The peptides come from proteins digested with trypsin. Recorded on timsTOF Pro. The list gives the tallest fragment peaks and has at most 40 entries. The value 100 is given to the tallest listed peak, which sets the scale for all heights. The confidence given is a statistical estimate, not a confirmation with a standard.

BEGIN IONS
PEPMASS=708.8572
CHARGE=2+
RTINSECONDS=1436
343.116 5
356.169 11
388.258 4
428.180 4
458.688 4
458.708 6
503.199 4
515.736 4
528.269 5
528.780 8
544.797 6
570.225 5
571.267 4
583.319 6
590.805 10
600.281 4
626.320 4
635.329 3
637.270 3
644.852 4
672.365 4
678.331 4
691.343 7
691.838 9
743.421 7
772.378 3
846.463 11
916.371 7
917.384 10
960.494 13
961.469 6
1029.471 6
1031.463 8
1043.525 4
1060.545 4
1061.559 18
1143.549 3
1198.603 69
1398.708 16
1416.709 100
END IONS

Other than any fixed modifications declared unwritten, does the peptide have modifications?
Negative.

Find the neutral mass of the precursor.
The value is 1415.700 Da, the product of (m/z − 1.00728) and 2.

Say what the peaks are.
ion	m/z
b3	356.169
y3	388.258
b8^2+	458.688
b5	571.267
y10-18^2+	590.805
y11-18^2+	626.320
y11^2+	635.329
y7	846.463
b8	916.371
y8	960.494
b9	1029.471
y9-18	1043.525
y9	1061.559
y10	1198.603

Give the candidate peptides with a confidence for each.
FAHTNSEELLQK (0.99)

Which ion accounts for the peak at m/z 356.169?
m/z 356.169 is due to b3, that is, the first 3 residues (FAH), charge 1+.